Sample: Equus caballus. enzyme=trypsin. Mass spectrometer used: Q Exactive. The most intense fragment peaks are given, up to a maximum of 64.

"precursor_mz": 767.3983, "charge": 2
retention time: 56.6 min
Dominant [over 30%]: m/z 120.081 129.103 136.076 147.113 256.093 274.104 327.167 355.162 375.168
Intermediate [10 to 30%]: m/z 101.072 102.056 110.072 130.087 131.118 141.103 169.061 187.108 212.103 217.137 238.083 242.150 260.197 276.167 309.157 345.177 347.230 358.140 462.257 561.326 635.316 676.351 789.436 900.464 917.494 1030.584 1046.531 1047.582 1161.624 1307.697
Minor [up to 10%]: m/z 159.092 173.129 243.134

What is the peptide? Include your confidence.
EGSVMLQIDVDTVK, probability 0.99

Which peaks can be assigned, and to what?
{"147.11": "y(1)", "347.23": "y(3)", "462.26": "y(4)", "561.33": "y(5)", "676.35": "y(6)", "789.44": "y(7)", "917.49": "y(8)", "1030.58": "y(9)", "1161.62": "y(10)", "274.10": "b(3)", "129.10": "y(1)-H2O", "130.09": "y(1)-NH3", "900.46": "y(8)-NH3", "169.06": "b(2)-H2O", "256.09": "b(3)-H2O", "355.16": "b(4)-H2O", "102.06": "a(1)", "375.17": "internal GSVM", "101.07": "imm. Q"}

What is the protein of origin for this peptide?
Methanethiol oxidase (SELENBP1, F7CI32), residues 535 to 548.

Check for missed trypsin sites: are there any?
None present.

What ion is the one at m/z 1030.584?
Ion: y(9). m/z: 1030.584. Corresponds to the last 9 residues (LQIDVDTVK), charge 1+.

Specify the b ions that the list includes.
b3.